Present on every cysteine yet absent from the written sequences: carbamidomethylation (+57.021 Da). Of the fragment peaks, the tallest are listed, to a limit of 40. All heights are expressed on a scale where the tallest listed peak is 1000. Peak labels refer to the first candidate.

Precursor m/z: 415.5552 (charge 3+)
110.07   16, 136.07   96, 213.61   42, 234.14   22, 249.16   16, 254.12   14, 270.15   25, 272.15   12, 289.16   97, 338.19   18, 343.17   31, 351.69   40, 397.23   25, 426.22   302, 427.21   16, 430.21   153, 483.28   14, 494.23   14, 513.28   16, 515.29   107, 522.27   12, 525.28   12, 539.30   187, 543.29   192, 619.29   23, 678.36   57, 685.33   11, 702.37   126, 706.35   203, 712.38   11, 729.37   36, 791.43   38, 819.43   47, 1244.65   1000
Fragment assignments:
- y2, 289.16
- y3, 426.22
- y3²⁺, 213.61
- y4, 539.30
- y5, 702.37
- y5²⁺, 351.69
- b3, 343.17
- b4, 430.21
- b5, 543.29
- b5²⁺, 272.15
- b6, 706.35
- b7, 819.43
- y4-NH3, 522.27
- b5-H2O, 525.28
- a5, 515.29
- a7, 791.43
- precursor, 1244.65
- imm. H, 110.07
- imm. Y, 136.07
Peptide: RGESIYLHNR, 99%
PTMs: none
Monoisotopic mass: 1243.6422 Da
Cleavages seen: 6 of 9
Neutral mass: 1243.644 Da

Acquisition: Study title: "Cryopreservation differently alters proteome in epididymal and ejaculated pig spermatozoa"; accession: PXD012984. Sampled organism(s): Sus scrofa domesticus. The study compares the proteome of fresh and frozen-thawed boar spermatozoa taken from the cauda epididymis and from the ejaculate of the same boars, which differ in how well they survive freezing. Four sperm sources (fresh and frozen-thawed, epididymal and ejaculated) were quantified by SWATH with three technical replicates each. Sample conditions: material: spermatozoa. Cleavage enzyme: trypsin. Tandem mass spectra were obtained on TripleTOF 5600.